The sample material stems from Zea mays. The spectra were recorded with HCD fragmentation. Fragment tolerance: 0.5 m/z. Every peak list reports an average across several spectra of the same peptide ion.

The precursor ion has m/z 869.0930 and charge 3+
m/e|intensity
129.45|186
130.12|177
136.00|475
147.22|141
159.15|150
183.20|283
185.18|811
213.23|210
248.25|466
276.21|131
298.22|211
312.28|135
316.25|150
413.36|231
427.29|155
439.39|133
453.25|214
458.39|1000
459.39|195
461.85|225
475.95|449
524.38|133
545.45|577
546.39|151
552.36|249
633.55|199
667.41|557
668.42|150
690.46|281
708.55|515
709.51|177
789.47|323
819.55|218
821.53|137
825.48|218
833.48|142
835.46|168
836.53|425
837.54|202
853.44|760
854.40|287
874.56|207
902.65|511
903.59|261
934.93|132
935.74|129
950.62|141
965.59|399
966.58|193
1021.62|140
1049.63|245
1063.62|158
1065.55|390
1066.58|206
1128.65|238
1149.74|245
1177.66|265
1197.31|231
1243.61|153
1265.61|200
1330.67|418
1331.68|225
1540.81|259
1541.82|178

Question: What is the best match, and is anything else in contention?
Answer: VIPMSHVDWPLSDYEQYSPITK
Estimated probability: 99%

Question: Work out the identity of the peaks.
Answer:
y1-NH3	130.12
Imm-Y	136.00
y1	147.22
Imm-W	159.15
a2	185.18
b2	213.23
y2	248.25
a4	413.36
y4	458.39
y4 iso1	459.39
y5	545.45
y5 iso1	546.39
y6-H2O	690.46
y6	708.55
y6 iso1	709.51
y7-NH3	819.55
y7	836.53
y7 iso1	837.54
y8	965.59
y8 iso1	966.58
b9	1065.55
b9 iso1	1066.58
y9	1128.65
y20^2	1197.31
y10	1243.61
y11	1330.67
y11 iso1	1331.68
y13	1540.81
y13 iso1	1541.82

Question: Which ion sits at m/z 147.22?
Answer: The peak at m/z 147.22 comes from y1, that is, the last residue (K), charge 1+.

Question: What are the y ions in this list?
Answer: y1, y2, y4, y5, y6, y7, y8, y9, y10, y11, y13 and y20.